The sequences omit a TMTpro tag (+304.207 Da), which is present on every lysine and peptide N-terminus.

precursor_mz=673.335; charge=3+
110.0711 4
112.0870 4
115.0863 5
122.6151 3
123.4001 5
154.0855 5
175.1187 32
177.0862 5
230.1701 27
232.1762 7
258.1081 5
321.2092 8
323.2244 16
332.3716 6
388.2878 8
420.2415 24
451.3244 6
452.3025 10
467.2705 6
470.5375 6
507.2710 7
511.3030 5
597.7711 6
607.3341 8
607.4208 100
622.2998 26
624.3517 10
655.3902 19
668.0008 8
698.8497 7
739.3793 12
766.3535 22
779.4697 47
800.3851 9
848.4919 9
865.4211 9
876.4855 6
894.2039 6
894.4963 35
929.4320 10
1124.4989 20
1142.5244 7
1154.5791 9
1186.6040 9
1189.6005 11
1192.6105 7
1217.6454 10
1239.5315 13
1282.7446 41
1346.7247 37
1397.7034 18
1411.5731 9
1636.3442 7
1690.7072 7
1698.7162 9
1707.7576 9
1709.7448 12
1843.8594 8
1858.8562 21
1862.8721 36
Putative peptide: DSDSGVGSDN[Deamidated]GDKR
Probability: 0.99
Mods: deamidation on N10
Monoisotopic mass: 2016.9845 Da
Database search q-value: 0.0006
Protein match: Leucine-rich repeat and calponin homology domain-containing protein 1 (Lrch1, P62046)
Precursor neutral mass: 2016.983 Da
Residues whose order the peaks leave open: S4-G5, G7-D9, G11-D12
Peak annotations: R-NH3 immonium 112.09, y1 175.12, b1 420.24, b2 507.27, y2 607.42, b3 622.30, y11 2+ 698.85, b5 766.35, y4 779.47, b6 865.42, y5-H2O 876.49, y5 894.50, b9 1124.50, b10 1239.53, b12 1411.57

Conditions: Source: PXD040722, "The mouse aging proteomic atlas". Material from Mus musculus was analysed. Sample details: strain: C57BL/6J; genotype: wild type; mixed in run: ages 6, 15, 24 and 30 months. The protease here was trypsin. What were the spectra measured on? Orbitrap Fusion Lumos.